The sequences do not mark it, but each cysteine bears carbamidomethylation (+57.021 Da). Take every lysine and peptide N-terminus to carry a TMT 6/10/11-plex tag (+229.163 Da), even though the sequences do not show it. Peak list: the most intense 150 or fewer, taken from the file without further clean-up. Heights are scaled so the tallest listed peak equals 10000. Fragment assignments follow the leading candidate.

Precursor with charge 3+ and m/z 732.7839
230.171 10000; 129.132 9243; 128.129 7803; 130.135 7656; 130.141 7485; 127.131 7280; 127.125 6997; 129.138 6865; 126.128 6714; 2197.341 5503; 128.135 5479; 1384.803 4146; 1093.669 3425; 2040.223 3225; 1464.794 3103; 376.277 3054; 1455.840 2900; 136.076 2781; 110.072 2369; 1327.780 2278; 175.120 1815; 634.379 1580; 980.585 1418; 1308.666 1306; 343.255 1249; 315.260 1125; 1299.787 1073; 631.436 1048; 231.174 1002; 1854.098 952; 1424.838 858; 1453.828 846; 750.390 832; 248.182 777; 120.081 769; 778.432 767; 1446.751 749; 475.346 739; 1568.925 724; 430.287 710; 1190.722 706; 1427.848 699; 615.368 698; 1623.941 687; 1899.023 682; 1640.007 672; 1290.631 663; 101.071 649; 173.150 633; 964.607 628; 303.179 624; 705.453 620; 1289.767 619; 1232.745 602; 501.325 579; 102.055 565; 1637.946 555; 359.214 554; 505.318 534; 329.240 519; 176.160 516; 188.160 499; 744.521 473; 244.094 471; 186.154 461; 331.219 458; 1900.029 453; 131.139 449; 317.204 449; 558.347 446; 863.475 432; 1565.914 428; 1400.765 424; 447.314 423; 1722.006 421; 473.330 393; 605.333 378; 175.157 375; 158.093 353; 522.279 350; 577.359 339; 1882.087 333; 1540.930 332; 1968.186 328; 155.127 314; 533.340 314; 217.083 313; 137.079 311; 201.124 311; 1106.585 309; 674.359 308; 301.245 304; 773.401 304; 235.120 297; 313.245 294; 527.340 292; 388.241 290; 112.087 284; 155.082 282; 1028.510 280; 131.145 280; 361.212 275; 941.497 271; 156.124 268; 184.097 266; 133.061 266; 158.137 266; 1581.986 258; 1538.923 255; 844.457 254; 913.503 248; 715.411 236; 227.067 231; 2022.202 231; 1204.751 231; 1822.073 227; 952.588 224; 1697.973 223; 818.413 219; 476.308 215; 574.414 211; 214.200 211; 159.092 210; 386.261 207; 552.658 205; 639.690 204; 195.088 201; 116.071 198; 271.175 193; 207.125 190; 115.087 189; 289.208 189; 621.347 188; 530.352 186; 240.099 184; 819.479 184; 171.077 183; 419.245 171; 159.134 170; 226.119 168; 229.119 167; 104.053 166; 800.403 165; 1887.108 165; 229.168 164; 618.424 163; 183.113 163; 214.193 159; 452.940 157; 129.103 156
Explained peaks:
| m/z | ion |
|---|---|
| 376.277 | y1 +K |
| 475.346 | y2 +V |
| 574.414 | y3 +V |
| 631.436 | y4 +G |
| 744.521 | y5 +I |
| 964.607 | y7 +GY |
| 1581.986 | y10 +PYK |
| 1854.098 | y13 +SQG |
| 343.255 | b1 +I |
| 430.287 | b2 +S |
| 558.347 | b3 +Q |
| 615.368 | b4 +G |
| 1232.745 | b7 +PYK |
| 1289.767 | b8 +G |
| 1565.914 | b10 +YI |
| 1722.006 | b12 +GV |
| 315.260 | a1 |
| 530.352 | a3 |
| 1204.751 | a7 |
| 101.071 | Imm-Q |
| 136.076 | Imm-Y |
| 230.171 | whole tag |
| 126.128 | reporter |
| 127.125 | reporter |
| 127.131 | reporter |
| 128.129 | reporter |
| 128.135 | reporter |
| 129.132 | reporter |
| 129.138 | reporter |
| 130.135 | reporter |
| 130.141 | reporter |
| 131.139 | reporter |
| 131.145 | reporter |
| 137.079 | Imm-Y M+1 |
| 231.174 | whole tag M+1 |
Top hit: ISQGPYKGYIGVVK
Match confidence: high, 99%
Mods: only the fixed ones
Theoretical neutral mass: 2195.3287 Da
Explained intensity: 57%
Bonds covered: 11 of 13
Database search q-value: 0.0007
Protein: Transcription elongation factor SPT5 (SUPT5H, O00267)
Residues: 712-725
Protein's organism: Homo sapiens
Residues whose order the peaks leave open: P5-K7

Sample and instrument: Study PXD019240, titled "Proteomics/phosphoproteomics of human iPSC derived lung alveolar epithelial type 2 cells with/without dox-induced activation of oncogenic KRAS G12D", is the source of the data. The analysed material came from Homo sapiens. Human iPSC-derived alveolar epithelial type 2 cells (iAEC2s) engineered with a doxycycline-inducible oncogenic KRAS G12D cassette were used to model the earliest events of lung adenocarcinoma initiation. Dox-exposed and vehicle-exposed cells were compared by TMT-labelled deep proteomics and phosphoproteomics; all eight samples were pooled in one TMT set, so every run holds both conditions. Sample details: strain: iPSC line with NKX2-1 GFP and SFTPC tdTomato reporters; material: iPSC-derived alveolar epithelial type 2 cells; genotype: doxycycline-inducible KRAS G12D in AAVS1; extract: whole proteome; tmt mix: doxycycline vs vehicle. Peptides were produced with trypsin as the protease. The experiment used Q Exactive HF-X as its mass spectrometer. Note that fragments of known charge are reported as if singly charged.